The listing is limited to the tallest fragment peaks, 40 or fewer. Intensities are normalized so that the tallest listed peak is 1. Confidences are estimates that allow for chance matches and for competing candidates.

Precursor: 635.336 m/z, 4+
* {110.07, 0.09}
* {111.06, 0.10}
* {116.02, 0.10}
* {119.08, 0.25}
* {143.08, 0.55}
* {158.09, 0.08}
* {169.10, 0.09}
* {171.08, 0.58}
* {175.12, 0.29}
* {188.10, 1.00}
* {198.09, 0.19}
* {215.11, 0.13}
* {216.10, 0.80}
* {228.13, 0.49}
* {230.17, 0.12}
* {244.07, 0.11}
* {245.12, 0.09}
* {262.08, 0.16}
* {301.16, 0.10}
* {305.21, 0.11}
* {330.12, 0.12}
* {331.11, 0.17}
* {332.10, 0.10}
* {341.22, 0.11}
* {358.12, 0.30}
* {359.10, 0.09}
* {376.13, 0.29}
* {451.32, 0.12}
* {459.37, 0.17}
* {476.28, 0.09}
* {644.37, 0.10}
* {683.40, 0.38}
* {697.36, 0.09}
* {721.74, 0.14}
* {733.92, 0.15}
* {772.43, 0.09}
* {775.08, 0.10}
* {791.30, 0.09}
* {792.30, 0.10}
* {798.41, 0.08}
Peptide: NTC[Carbamidomethyl]PGDRSAITPGGLRLGAPALTSR
Probability correct: 90%
PTMs: carbamidomethylation on C3; Molecular formula: C105H180N36O35S; Backbone bonds with an ion: 8 of 24; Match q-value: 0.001; Protein: Serine hydroxymethyltransferase, mitochondrial (SHMT2, P34897); Organism: Homo sapiens; Measured neutral mass: 2537.315 Da; Order not shown by the fragments: N1-T2, P4-I10, P12-L17, G18-A19, P20-A21, L22-S24
Annotation: 158.09 -> y1-17, 169.10 -> int. AP, 175.12 -> y1, 188.10 -> a2, 198.09 -> b2-18, 216.10 -> b2, 228.13 -> int. GGL, 244.07 -> int. TC[Carbamidomethyl]-18, 245.12 -> y2-17, 262.08 -> int. TC[Carbamidomethyl], 358.12 -> b3-18, 359.10 -> b3-17, 376.13 -> b3, 476.28 -> y4, 644.37 -> y6, 683.40 -> y14^2, 721.74 -> y22^3, 733.92 -> y15^2, 772.43 -> y8, 775.08 -> y23^3

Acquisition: The sample is from Homo sapiens. For digestion, trypsin was used. Which instrument and fragmentation? Q Exactive and HCD.